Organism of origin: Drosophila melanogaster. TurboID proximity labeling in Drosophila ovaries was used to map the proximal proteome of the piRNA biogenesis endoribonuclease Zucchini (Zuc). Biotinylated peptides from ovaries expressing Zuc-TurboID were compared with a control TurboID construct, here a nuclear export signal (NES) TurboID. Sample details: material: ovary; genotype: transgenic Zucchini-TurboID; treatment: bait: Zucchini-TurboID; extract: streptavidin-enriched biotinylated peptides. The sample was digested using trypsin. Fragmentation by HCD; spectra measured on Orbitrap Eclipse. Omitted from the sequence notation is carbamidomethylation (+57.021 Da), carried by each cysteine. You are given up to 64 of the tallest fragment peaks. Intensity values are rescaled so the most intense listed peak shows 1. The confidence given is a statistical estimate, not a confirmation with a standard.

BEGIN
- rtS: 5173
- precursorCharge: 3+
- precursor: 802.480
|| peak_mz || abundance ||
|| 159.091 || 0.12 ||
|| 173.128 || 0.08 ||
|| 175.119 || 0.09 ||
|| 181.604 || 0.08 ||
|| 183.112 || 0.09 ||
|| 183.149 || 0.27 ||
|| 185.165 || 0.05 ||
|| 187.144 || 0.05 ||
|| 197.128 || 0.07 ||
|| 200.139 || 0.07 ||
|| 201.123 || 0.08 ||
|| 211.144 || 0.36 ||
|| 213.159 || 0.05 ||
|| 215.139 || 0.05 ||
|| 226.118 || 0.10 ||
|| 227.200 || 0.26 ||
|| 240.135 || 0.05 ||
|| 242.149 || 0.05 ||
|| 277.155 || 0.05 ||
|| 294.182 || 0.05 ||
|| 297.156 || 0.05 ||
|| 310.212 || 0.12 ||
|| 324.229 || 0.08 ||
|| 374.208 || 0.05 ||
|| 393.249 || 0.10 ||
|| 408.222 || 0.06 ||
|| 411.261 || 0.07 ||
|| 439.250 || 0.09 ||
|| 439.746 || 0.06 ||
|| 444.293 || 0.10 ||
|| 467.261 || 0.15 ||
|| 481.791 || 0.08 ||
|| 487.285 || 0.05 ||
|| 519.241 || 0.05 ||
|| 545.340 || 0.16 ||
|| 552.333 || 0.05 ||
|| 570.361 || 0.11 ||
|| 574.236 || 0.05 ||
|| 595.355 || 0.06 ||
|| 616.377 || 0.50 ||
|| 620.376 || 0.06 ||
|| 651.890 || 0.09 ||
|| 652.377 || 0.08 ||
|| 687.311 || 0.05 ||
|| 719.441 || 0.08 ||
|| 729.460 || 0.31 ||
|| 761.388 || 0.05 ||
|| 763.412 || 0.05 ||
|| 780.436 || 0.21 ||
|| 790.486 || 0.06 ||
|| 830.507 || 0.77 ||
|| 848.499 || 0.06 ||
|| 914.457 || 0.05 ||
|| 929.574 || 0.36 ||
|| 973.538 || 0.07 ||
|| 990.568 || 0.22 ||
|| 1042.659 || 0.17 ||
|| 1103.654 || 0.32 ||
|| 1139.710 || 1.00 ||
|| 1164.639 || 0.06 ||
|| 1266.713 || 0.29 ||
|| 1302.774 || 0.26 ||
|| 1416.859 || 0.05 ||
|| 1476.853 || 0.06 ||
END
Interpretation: ANKPQLQPLIYPLVTIATGVIR
Match probability: 98%
PTMs: none
Elemental formula: C112H189N29O29
Share of listed intensity explained: 81%
Precursor neutral mass: 2404.418 Da
Cleavage: one end was not made by the enzyme
Fragment ions: 1139.710 = y11+; 830.507 = y8+; 616.377 = y6+; 211.144 = int PL; 929.574 = y9+; 1103.654 = b10+; 729.460 = y7+; 1266.713 = b11+; 183.149 = int PL-CO; 1302.774 = y12+; 990.568 = b9+; 780.436 = b7+; 1042.659 = y10+; 545.340 = y5+; 467.261 = int PQLQ; 310.212 = int PLV; 570.361 = y11++; 444.293 = y4+; 226.118 = int PQ; 175.119 = y1+; 439.250 = b8++; 183.112 = int VT-H2O; 651.890 = y12++; 324.229 = int PLI; 652.377 = b6+; 173.128 = int VT-CO; 201.123 = int VT; 973.538 = b9-NH3+; 197.128 = int TI-H2O; 411.261 = int PLVT; 1476.853 = b13+; 187.144 = int TI-CO; 763.412 = b7-NH3+; 374.208 = int IYP; 213.159 = int LV; 277.155 = int IY; 215.139 = int TI; 552.333 = b10++; 242.149 = int QL; 185.165 = int LV-CO; 297.156 = b3-NH3+